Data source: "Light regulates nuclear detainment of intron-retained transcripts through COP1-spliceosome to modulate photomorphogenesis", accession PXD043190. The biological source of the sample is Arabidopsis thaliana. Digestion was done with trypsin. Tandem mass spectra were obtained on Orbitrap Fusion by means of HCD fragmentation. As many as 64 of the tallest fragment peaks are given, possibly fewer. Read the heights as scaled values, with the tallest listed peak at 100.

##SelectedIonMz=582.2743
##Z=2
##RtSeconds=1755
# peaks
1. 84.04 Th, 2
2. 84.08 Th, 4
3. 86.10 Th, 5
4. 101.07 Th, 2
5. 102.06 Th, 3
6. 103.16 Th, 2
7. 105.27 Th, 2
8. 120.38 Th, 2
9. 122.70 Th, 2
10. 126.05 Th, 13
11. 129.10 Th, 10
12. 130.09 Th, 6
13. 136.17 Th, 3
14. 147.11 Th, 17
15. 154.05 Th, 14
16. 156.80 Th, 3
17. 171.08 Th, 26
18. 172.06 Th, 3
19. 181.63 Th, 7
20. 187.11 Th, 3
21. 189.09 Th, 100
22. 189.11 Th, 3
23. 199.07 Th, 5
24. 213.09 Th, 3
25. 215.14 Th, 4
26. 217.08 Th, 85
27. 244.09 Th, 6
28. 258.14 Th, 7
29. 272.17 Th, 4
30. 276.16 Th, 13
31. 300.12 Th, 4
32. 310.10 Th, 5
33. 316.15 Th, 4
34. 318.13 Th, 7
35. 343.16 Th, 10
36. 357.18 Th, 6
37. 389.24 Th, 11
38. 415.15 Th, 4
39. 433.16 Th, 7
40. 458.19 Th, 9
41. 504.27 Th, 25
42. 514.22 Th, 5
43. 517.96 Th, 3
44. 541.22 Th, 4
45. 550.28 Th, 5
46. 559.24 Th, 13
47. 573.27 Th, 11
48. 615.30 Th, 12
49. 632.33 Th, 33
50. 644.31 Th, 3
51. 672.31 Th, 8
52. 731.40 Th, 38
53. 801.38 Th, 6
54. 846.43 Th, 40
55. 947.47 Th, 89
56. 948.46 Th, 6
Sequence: SETDVQDIEK
Estimated probability: 0.99
Runners-up: nothing close
Modified residues: none
Intensity explained: 78%
Observed mass: 1162.534 Da
Specificity: one end was not made by the enzyme
Labelled peaks: [(147.11, "y1"), (276.16, "y2"), (389.24, "y3"), (504.27, "y4"), (632.33, "y5"), (731.40, "y6"), (846.43, "y7"), (947.47, "y8"), (217.08, "b2"), (318.13, "b3"), (433.16, "b4"), (129.10, "y1-H2O"), (130.09, "y1-NH3"), (258.14, "y2-H2O"), (615.30, "y5-NH3"), (199.07, "b2-H2O"), (300.12, "b3-H2O"), (415.15, "b4-H2O"), (514.22, "b5-H2O"), (189.09, "a2"), (244.09, "int(QD)"), (343.16, "int(DVQ)"), (357.18, "int(QDI)"), (458.19, "int(DVQD)"), (84.04, "imm E-H2O"), (84.08, "imm K-NH3"), (86.10, "imm L/I"), (101.07, "imm Q"), (102.06, "imm E")]